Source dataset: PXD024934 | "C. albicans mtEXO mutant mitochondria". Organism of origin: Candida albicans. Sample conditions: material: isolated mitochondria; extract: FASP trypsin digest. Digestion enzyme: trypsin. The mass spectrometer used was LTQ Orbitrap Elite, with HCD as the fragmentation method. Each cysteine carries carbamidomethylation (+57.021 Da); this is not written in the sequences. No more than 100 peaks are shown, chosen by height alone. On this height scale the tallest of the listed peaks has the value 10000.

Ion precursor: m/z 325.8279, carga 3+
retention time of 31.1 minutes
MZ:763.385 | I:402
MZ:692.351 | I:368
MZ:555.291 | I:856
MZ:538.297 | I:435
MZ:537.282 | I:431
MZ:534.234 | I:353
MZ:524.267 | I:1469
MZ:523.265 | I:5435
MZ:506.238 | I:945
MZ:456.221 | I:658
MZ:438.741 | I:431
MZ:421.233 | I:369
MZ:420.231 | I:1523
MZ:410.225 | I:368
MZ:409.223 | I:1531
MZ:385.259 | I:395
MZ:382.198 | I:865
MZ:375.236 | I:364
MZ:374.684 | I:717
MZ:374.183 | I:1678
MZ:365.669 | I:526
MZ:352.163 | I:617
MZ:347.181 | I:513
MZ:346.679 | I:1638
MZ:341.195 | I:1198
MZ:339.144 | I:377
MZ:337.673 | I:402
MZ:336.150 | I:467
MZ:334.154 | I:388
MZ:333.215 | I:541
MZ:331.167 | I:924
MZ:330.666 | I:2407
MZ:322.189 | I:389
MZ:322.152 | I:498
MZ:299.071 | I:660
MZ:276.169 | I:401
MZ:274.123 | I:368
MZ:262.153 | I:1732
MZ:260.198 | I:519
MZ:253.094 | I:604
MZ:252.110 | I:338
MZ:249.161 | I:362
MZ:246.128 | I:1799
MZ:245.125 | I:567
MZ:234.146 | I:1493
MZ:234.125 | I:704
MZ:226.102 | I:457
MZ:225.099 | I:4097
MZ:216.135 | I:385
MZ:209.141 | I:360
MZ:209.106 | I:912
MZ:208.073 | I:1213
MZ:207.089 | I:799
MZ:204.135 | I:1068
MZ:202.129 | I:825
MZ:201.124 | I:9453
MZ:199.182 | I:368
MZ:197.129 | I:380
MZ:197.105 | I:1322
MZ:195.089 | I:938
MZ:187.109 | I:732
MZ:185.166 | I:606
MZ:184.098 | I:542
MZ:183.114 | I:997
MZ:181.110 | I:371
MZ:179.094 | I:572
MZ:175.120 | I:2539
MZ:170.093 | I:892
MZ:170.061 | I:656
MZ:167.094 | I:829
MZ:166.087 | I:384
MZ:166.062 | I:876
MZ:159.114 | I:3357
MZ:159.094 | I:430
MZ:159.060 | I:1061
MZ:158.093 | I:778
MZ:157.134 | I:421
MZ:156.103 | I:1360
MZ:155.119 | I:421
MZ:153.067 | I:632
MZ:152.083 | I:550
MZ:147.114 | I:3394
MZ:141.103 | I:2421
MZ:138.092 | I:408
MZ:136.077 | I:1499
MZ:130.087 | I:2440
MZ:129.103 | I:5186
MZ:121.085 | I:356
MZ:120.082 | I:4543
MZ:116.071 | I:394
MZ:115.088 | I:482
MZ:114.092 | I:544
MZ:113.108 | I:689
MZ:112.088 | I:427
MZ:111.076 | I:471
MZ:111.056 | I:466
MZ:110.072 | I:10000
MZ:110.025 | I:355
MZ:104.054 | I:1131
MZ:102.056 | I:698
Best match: DLSHNFSR - near certain, 99%
Mods: none
Calculated monoisotopic mass: 974.4570 Da
Precursor error: +5.0 ppm
Cleavages seen: 6 of 7
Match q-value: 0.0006
Taxon: Candida albicans
Measured neutral mass: 974.462 Da
Assignments: 110.072 = imm(H), 111.076 = imm(H) M+1, 112.088 = imm(R-NH3), 120.082 = imm(F), 121.085 = imm(F) M+1, 158.093 = y1-NH3, 175.120 = y1, 201.124 = a2, 202.129 = a2 M+1, 245.125 = y2-NH3, 262.153 = y2, 322.152 = y5-NH3++, 330.666 = y5++, 331.167 = y5++ M+1, 339.144 = int. SHN, 365.669 = y6-NH3++, 374.183 = y6++, 374.684 = y6++ M+1, 409.223 = y3, 410.225 = y3 M+1, 506.238 = y4-NH3, 523.265 = y4, 524.267 = y4 M+1